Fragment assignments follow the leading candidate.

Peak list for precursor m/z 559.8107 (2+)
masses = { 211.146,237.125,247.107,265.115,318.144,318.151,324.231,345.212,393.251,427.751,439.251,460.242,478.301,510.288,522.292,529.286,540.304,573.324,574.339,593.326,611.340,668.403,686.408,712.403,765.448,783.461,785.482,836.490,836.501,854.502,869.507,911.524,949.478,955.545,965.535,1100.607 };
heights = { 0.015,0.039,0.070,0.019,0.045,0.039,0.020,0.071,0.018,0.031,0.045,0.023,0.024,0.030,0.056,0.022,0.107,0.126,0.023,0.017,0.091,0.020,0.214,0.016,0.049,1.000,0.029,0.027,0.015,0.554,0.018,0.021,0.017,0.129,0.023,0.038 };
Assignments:
y(3) +TPK	345.21
y(4) +D	460.24
y(5) +L	573.32
y(6) +L	686.41
y(7) +P	783.46
y(8) +A	854.50
y(8)²⁺	427.75
y(9) +T	955.55
b(2) +YT	265.12
y(6)-H2O	668.40
y(7)-H2O	765.45
y(8)-H2O	836.49
b(2)-H2O	247.11
b(3)-H2O	318.14
a(2)	237.13
PL internal	211.15
PLLDT internal	540.30
Proposed sequence: YTAPLLDTPK (prob. 0.99)
PTMs: none | Theoretical neutral mass: 1117.6019 Da | Cleavages seen: 7 of 9 | Observed mass: 1117.607 Da | Order not shown by the fragments: T8-K10

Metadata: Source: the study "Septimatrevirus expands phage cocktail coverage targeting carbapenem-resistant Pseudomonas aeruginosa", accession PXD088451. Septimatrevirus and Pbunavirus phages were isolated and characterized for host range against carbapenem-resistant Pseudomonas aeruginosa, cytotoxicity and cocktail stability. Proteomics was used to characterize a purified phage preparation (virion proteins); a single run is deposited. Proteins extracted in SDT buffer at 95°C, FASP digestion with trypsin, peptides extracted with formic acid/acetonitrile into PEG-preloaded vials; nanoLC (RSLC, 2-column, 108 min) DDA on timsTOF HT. Peptides were generated by digestion with trypsin. The instrument was timsTOF HT.